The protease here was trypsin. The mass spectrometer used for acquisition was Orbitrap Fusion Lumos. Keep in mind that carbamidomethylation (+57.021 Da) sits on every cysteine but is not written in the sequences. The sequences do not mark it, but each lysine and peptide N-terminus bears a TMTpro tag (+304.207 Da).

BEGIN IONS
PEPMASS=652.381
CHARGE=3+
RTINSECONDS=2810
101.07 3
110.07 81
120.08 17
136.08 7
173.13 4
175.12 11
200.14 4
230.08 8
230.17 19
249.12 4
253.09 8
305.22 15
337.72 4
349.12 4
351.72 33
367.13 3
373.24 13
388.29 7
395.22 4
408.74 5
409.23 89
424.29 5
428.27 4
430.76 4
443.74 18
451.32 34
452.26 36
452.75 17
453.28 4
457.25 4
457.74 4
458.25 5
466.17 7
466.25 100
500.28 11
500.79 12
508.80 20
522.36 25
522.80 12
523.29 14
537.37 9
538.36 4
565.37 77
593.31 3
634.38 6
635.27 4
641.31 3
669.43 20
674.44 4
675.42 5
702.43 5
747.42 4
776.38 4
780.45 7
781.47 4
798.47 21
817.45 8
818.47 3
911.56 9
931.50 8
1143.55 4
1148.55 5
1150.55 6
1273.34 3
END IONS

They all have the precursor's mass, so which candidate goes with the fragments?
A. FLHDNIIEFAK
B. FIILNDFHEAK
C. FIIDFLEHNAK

A, FLHDNIIEFAK. Ion types: b and y; matched: 13 for A, 3 for B and 3 for C.

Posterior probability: 0.99
Matched peaks: 466.25 = b5++, 409.23 = b4++, 110.07 = immonium H, 565.37 = b2, 451.32 = y1, 351.72 = b3++, 522.36 = y2, 798.47 = y4, 669.43 = y3, 120.08 = immonium F, 305.22 = cleaved tag, 522.80 = b6++, 911.56 = y5, 537.37 = a2, 253.09 = int HD, 931.50 = b5, 230.08 = int DN, 817.45 = b4, 702.43 = b3, 424.29 = a1, 458.25 = b5-NH3++ isotope, 674.44 = a3, 457.74 = b5-NH3++, 457.25 = b5-H2O++